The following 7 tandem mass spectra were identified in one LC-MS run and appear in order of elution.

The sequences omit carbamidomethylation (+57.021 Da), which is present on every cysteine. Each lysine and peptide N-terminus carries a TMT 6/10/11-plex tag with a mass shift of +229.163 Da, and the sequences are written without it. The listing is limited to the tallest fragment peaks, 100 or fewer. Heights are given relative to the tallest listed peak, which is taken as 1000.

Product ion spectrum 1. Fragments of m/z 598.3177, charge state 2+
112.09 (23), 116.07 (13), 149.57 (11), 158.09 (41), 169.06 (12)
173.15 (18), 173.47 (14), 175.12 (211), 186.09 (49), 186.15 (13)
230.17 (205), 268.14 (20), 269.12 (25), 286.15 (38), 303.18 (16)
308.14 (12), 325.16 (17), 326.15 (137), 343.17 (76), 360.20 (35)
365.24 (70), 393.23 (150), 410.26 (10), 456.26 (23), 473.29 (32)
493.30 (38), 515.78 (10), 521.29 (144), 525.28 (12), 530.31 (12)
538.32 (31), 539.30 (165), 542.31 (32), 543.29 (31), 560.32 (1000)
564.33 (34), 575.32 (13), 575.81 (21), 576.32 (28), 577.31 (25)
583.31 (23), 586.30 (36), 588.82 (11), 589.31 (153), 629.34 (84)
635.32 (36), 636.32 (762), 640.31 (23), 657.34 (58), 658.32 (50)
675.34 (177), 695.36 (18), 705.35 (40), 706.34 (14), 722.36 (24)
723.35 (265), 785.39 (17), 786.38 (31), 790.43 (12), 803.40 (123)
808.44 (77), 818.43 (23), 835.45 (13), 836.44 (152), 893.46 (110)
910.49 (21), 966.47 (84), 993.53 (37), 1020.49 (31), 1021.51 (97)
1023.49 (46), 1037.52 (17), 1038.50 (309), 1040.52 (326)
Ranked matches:
#1 YQN[+0.9840]SIGQR 0.99
Matched intensity: 71%
Explained peaks: y5 (560.32) | b3 (636.32) | b4 (723.35) | y1 (175.12) | tag ion (230.17) | y6 (675.34) | parent-H2O^2 (589.31) | b5 (836.44) | b1 (393.23) | b2 (521.29) | y7 (803.40) | b6 (893.46) | b7 (1021.51) | a5 (808.44) | y3-NH3 (343.17) | a1 (365.24) | y6-H2O (657.34) | y6-NH3 (658.32) | int(GQ) (186.09) | y1-NH3 (158.09) | b4-H2O (705.35) | a2 (493.30) | y2-NH3 (286.15) | a7 (993.53) | y3 (360.20) | y4 (473.29) | y5-H2O (542.31) | y7-NH3 (786.38) | y5-NH3 (543.29) | Imm-R-NH3 (112.09) | b5-H2O (818.43) | y4-NH3 (456.26) | a4 (695.36) | y7-H2O (785.39) | y2 (303.18)

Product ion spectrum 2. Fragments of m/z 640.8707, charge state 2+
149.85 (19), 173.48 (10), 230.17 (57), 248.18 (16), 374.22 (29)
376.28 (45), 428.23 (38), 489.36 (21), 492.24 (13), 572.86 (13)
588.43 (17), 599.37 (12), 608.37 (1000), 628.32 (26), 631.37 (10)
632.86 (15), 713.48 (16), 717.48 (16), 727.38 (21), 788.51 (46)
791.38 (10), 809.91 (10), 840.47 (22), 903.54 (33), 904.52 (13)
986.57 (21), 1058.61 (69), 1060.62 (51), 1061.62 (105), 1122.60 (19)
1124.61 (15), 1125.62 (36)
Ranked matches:
#1 M[+15.9949]DAEVLK at M+1 0.90
Matched intensity: 75%
Explained peaks: parent-CH4SO^2 (608.37) | tag ion (230.17) | y5 (788.51) | y1 (376.28) | b2-CH4SO (428.23) | y6 (903.54) | b4-CH4SO (628.32) | b6-CH4SO (840.47) | b5-CH4SO (727.38) | y2 (489.36) | y3 (588.43) | y4 (717.48) | b2 (492.24) | parent-H2O^2 (631.37) | b5 (791.38)

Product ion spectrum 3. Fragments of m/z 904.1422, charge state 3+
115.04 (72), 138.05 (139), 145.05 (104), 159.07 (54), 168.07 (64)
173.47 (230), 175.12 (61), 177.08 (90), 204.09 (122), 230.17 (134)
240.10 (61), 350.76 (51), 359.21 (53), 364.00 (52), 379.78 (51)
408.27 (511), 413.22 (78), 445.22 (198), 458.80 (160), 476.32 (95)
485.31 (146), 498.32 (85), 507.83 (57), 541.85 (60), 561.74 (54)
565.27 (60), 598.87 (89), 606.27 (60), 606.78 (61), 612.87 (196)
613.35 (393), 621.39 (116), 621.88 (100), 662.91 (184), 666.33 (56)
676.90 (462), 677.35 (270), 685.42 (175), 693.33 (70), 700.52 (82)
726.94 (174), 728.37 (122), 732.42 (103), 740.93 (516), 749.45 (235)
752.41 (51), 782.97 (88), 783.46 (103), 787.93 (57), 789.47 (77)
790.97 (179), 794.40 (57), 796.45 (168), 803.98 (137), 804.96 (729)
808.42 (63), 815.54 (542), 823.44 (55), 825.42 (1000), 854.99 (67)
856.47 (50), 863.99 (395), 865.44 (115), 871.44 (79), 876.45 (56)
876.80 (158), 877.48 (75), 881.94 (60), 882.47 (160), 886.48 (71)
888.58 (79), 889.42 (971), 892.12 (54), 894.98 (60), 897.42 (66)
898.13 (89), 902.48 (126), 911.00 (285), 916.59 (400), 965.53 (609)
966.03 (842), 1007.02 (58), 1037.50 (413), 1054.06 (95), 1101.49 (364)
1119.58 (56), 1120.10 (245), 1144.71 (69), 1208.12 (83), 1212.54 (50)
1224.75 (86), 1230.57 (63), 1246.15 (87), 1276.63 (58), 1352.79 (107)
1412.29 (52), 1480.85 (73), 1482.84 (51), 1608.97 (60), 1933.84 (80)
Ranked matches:
#1 LKDTPPNQQQPDPN[+0.9840]GLQM[+15.9949]GR at M+1 0.90
Matched intensity: 56%
Explained peaks: y8-CH4SO (825.42) | y8 (889.42) | b10^2 (804.96) | b3 (815.54) | b9^2 (740.93) | b3^2 (408.27) | b8^2 (676.90) | y10-CH4SO (1037.50) | b4 (916.59) | y6-CH4SO (613.35) | y10 (1101.49) | b12^2 (911.00) | y6 (677.35) | y8^2 (445.22) | b7^2 (612.87) | b10-NH3^2 (796.45) | parent-CH4SO^3 (882.47) | b4^2 (458.80) | tag ion (230.17) | b12-NH3^2 (902.48) | y7-CH4SO (728.37) | b8 (1352.79) | b9-NH3^2 (732.42) | parent-NH3^3 (898.13) | b7 (1224.75) | b5-H2O^2 (498.32) | b2 (700.52) | y8-CH4SO^2 (413.22) | b9 (1480.85) | int(PPNQQQ) (693.33) | y16^2 (897.42) | y1 (175.12) | y11-H2O^2 (606.27) | int(PPNQQ) (565.27) | b2^2 (350.76) | y11-NH3 (1212.54)

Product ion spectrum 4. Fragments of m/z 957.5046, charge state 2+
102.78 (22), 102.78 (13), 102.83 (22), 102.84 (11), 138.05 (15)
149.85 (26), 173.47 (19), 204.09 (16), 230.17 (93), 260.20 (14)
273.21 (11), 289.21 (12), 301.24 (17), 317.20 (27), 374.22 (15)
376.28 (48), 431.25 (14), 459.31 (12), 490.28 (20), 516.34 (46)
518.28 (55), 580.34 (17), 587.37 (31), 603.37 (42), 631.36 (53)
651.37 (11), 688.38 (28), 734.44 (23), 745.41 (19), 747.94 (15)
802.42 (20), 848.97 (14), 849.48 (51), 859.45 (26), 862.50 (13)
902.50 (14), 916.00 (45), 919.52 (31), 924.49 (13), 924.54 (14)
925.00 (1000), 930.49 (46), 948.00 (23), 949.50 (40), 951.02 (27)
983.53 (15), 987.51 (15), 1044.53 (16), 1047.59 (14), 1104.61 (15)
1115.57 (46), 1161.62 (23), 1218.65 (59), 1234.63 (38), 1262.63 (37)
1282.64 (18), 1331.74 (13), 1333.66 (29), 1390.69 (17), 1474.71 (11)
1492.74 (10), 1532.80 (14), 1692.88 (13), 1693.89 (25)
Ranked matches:
#1 SGGSIGGGGAGGAFAGM[+15.9949]K at M+1 0.99
Matched intensity: 79%
Explained peaks: parent-CH4SO^2 (925.00) | tag ion (230.17) | y13-CH4SO (1218.65) | b4 (518.28) | b5 (631.36) | y1 (376.28) | b10 (930.49) | y3-CH4SO (516.34) | b13 (1115.57) | a5 (603.37) | a14 (1234.63) | b14 (1262.63) | y4-CH4SO (587.37) | y8-CH4SO (919.52) | b15 (1333.66) | b6 (688.38) | b1 (317.20) | b9 (859.45) | parent-H2O^2 (948.00) | y12-CH4SO (1161.62) | y5-CH4SO (734.44) | b8 (802.42) | b7 (745.41) | y13 (1282.64) | y3 (580.34) | b16 (1390.69) | b12 (1044.53) | y8 (983.53) | y11-CH4SO (1104.61) | b11 (987.51) | b2 (374.22) | y17-CH4SO (1532.80) | b3 (431.25) | y7-CH4SO (862.50) | y2-CH4SO (459.31) | a1 (289.21) | y4 (651.37)

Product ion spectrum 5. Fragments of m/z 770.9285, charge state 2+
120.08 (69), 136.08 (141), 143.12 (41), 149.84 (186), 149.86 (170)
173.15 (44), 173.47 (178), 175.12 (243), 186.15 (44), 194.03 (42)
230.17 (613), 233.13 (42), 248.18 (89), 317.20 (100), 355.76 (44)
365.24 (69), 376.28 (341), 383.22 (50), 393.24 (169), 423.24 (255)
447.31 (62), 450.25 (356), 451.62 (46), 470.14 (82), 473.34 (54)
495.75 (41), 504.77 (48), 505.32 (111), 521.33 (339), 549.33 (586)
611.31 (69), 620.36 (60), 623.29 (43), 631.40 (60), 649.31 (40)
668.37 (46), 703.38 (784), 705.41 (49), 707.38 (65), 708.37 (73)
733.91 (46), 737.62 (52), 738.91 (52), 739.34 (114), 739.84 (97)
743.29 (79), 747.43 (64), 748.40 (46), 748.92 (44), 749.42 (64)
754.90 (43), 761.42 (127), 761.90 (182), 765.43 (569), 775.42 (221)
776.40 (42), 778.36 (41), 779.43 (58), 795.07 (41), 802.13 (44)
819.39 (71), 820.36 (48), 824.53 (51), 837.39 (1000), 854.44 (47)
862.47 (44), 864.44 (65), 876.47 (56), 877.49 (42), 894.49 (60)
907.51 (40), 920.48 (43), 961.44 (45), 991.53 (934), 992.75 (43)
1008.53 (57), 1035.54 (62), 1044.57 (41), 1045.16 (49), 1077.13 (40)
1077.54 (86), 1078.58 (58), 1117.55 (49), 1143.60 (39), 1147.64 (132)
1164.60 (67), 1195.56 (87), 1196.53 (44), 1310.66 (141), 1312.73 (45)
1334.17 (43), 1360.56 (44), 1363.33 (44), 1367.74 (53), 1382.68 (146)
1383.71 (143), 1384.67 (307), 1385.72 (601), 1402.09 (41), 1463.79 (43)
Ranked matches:
#1 YGVPEPYEK at M+1 0.99
Matched intensity: 41%
Explained peaks: y6 (991.53) | tag ion (230.17) | b3 (549.33) | y4 (765.43) | b2 (450.25) | y1 (376.28) | a3 (521.33) | b5 (775.42) | parent-NH3^2 (761.90) | b1 (393.24) | Imm-Y (136.08) | y8 (1147.64) | parent-H2O^2 (761.42) | y2 (505.32) | a1 (365.24) | b8 (1164.60) | y4-H2O (747.43) | b7 (1035.54) | y5 (894.49) | y5-H2O (876.47) | y4^2 (383.22) | y4-NH3 (748.40) | y3 (668.37)

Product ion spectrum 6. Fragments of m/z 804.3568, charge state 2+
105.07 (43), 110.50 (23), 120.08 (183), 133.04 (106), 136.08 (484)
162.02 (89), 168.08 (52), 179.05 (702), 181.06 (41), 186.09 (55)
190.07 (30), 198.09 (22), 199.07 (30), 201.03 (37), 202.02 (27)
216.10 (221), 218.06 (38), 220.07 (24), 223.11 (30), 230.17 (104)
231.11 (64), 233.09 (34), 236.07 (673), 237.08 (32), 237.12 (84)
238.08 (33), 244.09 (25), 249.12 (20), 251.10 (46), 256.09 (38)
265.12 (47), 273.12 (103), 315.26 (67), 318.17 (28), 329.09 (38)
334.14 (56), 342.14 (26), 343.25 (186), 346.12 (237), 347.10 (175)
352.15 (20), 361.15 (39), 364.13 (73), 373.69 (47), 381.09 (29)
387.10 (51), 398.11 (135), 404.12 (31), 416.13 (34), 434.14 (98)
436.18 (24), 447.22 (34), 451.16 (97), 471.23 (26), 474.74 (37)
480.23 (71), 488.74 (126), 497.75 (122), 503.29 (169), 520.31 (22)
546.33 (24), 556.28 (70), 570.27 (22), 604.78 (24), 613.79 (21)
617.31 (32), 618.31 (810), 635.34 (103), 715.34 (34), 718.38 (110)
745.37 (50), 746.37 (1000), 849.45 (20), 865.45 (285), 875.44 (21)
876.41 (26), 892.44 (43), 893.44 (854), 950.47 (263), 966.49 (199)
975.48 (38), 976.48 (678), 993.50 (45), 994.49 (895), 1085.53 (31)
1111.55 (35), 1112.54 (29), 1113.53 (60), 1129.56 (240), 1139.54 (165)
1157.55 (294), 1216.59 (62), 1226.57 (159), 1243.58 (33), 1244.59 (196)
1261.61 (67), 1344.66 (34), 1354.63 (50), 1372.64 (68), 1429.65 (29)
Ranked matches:
#1 ICDQFTYSQGC 0.99
Matched intensity: 81% | Cleavage: one end was not made by the enzyme
Explained peaks: b4 (746.37) | b6 (994.49) | b5 (893.44) | b3 (618.31) | y1 (179.05) | b6-H2O (976.48) | y2 (236.07) | Imm-Y (136.08) | b7 (1157.55) | a5 (865.45) | a7 (1129.56) | y3-H2O (346.12) | int(SQ) (216.10) | a6 (966.49) | b8 (1244.59) | b1 (343.25) | Imm-F (120.08) | y3-NH3 (347.10) | b2 (503.29) | b7-H2O (1139.54) | b8-H2O (1226.57) | a4 (718.38) | Imm-C(cam) (133.04) | tag ion (230.17) | int(SQG) (273.12) | y4-NH3 (434.14) | y4 (451.16) | int(TY-CO) (237.12) | y3 (364.13) | b9 (1372.64) | a1 (315.26) | int(FT-H2O) (231.11) | a8 (1216.59) | int(TYS-H2O) (334.14) | int(QG) (186.09) | b9-H2O (1354.63) | int(TY) (265.12) | int(YS) (251.10) | y2-H2O (218.06) | int(YS-H2O) (233.09) | int(CDQ) (404.12) | int(YS-CO) (223.11) | b10 (1429.65) | b5-NH3 (876.41) | int(DQ) (244.09) | int(SQ-H2O) (198.09) | b5-H2O (875.44) | int(FT) (249.12) | int(TYS) (352.15)

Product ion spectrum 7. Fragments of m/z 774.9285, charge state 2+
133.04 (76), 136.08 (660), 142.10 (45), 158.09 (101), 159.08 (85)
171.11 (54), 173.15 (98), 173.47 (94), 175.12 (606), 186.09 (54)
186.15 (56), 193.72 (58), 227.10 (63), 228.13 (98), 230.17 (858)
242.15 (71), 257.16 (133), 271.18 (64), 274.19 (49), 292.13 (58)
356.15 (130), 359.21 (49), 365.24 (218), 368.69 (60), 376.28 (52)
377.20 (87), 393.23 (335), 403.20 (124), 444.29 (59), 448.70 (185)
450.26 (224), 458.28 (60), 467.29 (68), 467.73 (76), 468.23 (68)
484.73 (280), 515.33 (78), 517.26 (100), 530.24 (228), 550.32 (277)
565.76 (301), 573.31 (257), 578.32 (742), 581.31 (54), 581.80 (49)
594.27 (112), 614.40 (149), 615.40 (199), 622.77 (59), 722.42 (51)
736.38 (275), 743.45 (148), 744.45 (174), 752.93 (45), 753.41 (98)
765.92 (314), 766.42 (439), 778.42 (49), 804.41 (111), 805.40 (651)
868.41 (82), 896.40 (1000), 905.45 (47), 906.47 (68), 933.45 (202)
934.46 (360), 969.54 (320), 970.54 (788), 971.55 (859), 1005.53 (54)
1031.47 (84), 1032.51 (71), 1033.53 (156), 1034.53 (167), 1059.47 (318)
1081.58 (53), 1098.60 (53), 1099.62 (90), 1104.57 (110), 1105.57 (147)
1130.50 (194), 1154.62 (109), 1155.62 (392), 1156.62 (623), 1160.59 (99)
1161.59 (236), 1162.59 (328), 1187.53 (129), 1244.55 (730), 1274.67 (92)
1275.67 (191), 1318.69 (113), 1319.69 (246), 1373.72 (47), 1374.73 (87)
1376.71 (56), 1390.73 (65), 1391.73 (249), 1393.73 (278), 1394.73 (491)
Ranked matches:
#1 YGQPEEVAGLVR at M+2 0.99
Matched intensity: 45%
Explained peaks: y9+2i (971.55) | tag ion (230.17) | y9+i (970.54) | b3 (578.32) | Imm-Y (136.08) | y11+2i (1156.62) | y1 (175.12) | y11+i (1155.62) | b6+i (934.46) | b1 (393.23) | y9 (969.54) | a3 (550.32) | b2 (450.26) | a1 (365.24) | b6 (933.45) | y6+i (615.40) | y7+i (744.45) | y6 (614.40) | y7 (743.45) | y2-NH3 (257.16) | int(PEE) (356.15) | b5 (804.41) | y11 (1154.62) | y1-NH3 (158.09) | int(VAG) (228.13) | y5 (515.33) | int(AGL) (242.15) | y4 (444.29) | y2 (274.19) | a6 (905.45)

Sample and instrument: Species: Chlamydomonas reinhardtii. Recorded for this sample: material: extracellular vesicles from culture medium. The sample was digested using trypsin. Instrument: Orbitrap Fusion (fragmentation by HCD).